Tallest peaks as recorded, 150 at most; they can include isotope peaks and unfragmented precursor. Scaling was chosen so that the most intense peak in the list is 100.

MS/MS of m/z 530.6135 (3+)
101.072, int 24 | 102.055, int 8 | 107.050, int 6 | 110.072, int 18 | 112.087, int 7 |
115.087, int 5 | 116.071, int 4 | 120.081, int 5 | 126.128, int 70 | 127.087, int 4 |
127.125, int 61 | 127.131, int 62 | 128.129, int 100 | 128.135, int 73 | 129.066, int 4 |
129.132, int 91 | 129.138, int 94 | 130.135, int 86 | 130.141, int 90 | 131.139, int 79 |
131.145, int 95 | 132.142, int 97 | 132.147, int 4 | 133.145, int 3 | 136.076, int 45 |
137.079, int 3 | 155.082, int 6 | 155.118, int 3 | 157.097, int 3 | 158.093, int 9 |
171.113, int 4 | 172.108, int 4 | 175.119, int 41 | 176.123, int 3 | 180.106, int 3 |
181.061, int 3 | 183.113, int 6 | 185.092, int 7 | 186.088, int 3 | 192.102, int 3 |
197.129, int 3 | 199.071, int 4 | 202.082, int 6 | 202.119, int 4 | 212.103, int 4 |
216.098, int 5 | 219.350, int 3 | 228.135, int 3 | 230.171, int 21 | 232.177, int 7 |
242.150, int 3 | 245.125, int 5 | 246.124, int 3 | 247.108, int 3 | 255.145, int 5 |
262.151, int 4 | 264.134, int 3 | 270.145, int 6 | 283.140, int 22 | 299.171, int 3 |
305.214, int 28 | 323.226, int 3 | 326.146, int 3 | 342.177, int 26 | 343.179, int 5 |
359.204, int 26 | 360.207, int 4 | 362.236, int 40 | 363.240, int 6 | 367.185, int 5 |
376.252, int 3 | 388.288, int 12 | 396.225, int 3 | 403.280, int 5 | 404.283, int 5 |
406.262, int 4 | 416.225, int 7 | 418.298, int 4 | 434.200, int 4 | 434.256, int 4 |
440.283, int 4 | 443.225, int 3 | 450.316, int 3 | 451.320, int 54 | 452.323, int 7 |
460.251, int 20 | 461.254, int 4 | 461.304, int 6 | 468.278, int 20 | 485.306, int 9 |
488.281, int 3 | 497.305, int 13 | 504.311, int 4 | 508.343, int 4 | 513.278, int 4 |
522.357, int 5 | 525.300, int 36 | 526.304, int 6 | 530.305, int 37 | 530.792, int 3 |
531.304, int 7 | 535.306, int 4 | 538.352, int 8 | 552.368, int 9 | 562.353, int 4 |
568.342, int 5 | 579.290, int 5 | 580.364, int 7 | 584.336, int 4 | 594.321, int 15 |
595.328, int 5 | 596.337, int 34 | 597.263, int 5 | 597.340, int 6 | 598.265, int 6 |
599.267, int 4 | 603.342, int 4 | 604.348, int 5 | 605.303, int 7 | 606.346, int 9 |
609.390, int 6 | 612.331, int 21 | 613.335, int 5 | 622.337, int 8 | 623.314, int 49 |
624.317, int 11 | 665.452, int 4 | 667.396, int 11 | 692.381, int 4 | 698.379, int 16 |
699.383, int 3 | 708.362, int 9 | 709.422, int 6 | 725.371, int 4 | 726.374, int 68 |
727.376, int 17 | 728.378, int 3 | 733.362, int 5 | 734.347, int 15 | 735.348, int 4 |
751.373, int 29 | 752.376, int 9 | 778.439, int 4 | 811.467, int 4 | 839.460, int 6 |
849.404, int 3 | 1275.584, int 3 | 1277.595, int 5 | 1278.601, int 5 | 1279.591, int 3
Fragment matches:
mz,ion
175.119,y1
262.151,y2
359.204,y3
180.106,y3^2
460.251,y4
623.314,y5
751.373,y6
362.236,b1
525.300,b2
612.331,b3
726.374,b4
839.460,b5
158.093,y1-NH3
245.125,y2-NH3
342.177,y3-NH3
443.225,y4-NH3
605.303,y5-H2O
733.362,y6-H2O
734.347,y6-NH3
367.185,y6-H2O^2
594.321,b3-H2O
708.362,b4-H2O
497.305,a2
584.336,a3
698.379,a4
811.467,a5
157.097,internal PS-CO
185.092,internal PS
202.082,internal SN
228.135,internal NI
242.150,internal IQ
101.072,imm. Q
112.087,imm. R-NH3
136.076,imm. Y
305.214,tag ion
126.128,tag reporter
127.125,tag reporter
127.131,tag reporter
128.129,tag reporter
128.135,tag reporter
129.132,tag reporter
129.138,tag reporter
130.135,tag reporter
130.141,tag reporter
131.139,tag reporter
131.145,tag reporter
132.142,tag reporter
132.147,tag reporter
133.145,tag reporter
137.079,imm. Y isotope
176.123,y1 isotope
343.179,y3-NH3 isotope
360.207,y3 isotope
363.240,b1 isotope
461.254,y4 isotope
526.304,b2 isotope
595.328,b3-H2O isotope
613.335,b3 isotope
624.317,y5 isotope
699.383,a4 isotope
727.376,b4 isotope
728.378,b4 2nd isotope
735.348,y6-NH3 isotope
752.376,y6 isotope
Rank 1: [TMTpro]-GYSNIQYTPSR
How sure: secure, 99%
Chemical formula: C64[13C]7H109N17[15N]2O22; Precursor error: +1.0 ppm; Observed mass: 1588.819 Da; Residues the ladder does not order: none

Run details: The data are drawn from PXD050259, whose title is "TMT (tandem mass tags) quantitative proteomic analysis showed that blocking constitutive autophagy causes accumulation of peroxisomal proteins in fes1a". The biological source of the sample is Arabidopsis thaliana. Sample details: material: seedlings; medium: MS solid medium. Digest: trypsin. The measurements used Q Exactive HF as the mass spectrometer and HCD for fragmentation.